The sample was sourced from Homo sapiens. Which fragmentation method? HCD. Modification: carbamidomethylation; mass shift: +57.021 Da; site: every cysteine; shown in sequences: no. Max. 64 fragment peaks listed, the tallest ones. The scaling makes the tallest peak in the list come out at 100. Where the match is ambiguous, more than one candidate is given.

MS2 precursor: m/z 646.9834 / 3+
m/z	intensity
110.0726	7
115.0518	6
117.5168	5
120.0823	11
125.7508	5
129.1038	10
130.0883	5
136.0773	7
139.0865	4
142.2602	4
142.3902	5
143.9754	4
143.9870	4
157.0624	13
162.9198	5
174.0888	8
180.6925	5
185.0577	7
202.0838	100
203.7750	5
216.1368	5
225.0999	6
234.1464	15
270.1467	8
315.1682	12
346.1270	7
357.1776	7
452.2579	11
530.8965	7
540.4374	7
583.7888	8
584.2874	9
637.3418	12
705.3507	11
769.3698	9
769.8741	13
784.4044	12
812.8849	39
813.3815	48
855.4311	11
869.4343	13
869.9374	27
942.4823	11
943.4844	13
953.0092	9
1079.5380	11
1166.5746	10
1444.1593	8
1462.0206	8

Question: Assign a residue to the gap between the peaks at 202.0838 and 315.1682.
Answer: The two peaks differ by 113.0844; this matches leucine or isoleucine (L/I), residue mass 113.0841.

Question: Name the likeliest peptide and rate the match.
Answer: SNLSEELSHSAFGQAFSK, confident

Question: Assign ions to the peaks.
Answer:
m/z 202.0838: b2
m/z 813.3815: y15++ iso1
m/z 812.8849: y15++
m/z 234.1464: y2
m/z 943.4844: y9 iso1
m/z 769.8741: y14++ iso1
m/z 869.4343: y16++
m/z 637.3418: y6
m/z 315.1682: b3
m/z 784.4044: y7
m/z 942.4823: y9
m/z 855.4311: y8
m/z 452.2579: y4
m/z 120.0823: Imm-F
m/z 1079.5380: y10
m/z 1166.5746: y11
m/z 129.1038: y1-H2O
m/z 584.2874: y11++ iso1
m/z 769.3698: y14++
m/z 174.0888: a2
m/z 583.7888: y11++
m/z 346.1270: internal SEE
m/z 110.0726: Imm-H
m/z 185.0577: b2-NH3
m/z 225.0999: internal SH
m/z 216.1368: y2-H2O
m/z 130.0883: y1-NH3

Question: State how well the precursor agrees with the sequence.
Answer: The error is +8.5 ppm, given a calculated m/z of 646.9779.

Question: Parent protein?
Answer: TELO2-interacting protein 2 (TTI2, Q6NXR4), residues 15 to 32.